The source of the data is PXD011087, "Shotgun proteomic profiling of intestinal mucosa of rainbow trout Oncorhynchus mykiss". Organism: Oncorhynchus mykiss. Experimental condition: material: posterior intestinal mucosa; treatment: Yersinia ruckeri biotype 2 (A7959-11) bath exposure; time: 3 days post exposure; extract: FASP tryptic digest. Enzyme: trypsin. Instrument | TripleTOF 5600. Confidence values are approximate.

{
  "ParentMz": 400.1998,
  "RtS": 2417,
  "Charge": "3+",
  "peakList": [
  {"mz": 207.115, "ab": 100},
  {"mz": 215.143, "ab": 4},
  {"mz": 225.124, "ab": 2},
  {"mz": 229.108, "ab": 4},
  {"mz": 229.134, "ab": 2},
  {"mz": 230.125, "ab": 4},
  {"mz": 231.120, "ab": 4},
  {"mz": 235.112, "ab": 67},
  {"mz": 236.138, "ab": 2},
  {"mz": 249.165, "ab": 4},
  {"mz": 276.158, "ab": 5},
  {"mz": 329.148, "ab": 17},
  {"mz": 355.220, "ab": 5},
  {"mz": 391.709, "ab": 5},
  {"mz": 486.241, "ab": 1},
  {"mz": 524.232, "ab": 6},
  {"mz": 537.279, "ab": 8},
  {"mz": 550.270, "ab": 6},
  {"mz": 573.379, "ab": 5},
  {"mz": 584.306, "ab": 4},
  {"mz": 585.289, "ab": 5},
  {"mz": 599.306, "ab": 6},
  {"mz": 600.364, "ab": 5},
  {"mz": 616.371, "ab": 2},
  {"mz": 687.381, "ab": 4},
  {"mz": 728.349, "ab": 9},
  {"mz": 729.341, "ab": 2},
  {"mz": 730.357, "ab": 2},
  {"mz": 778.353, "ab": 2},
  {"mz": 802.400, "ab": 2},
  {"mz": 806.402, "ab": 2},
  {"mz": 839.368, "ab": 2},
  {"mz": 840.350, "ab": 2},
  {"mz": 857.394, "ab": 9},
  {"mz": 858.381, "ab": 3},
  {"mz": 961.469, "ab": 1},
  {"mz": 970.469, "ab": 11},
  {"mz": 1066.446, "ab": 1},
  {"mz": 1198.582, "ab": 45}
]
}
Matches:
1) VELEEWHTR (very strong)
Mods: none
Calculated monoisotopic mass: 1197.5778 Da
Error: -0.2 ppm
Explained intensity: 51%
Neutral mass: 1197.578 Da
Fragment annotation: 207.115 is y3(2+) | 550.270 is y8(2+) | 599.306 is y4 | 728.349 is y5 | 839.368 is y6-18 | 840.350 is y6-17 | 857.394 is y6 | 970.469 is y7 | 1198.582 is prec